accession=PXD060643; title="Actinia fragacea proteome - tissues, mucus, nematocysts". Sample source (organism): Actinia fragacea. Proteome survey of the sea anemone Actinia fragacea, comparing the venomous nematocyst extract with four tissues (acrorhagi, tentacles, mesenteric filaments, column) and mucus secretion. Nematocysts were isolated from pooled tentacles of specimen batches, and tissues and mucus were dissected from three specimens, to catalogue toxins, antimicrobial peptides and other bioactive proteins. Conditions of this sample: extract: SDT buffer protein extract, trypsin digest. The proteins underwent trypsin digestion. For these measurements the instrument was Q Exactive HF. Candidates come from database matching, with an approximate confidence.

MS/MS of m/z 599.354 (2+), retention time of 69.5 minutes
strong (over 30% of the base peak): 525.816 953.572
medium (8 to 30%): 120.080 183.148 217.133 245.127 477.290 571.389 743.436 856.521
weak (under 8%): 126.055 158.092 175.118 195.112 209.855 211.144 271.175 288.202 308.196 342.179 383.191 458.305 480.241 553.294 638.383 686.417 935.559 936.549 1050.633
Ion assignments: y1 175.118, y2 288.202, y4 458.305, y5 571.389, y6 686.417, y7 743.436, y8 856.521, y9 953.572, y9(2+) 477.290, y10 1050.633, y10(2+) 525.816, b2 245.127, b3 342.179, y1-NH3 158.092, y2-NH3 271.175, y9-H2O 935.559, y9-NH3 936.549, a2 217.133, internal PI-CO 183.148, internal PP 195.112, internal PI 211.144, internal PPI 308.196, internal PIGD 383.191, internal PPIGD 480.241, internal PIGDLG 553.294, imm F 120.080
Best hit: FPPIGDLGILR, probability 0.99
Elemental formula: C57H92N14O14 | Calculated monoisotopic mass: 1196.6917 Da | Bond coverage: 9 of 10 | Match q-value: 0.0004 | Precursor neutral mass: 1196.693 Da | Order taken from the database: G8-I9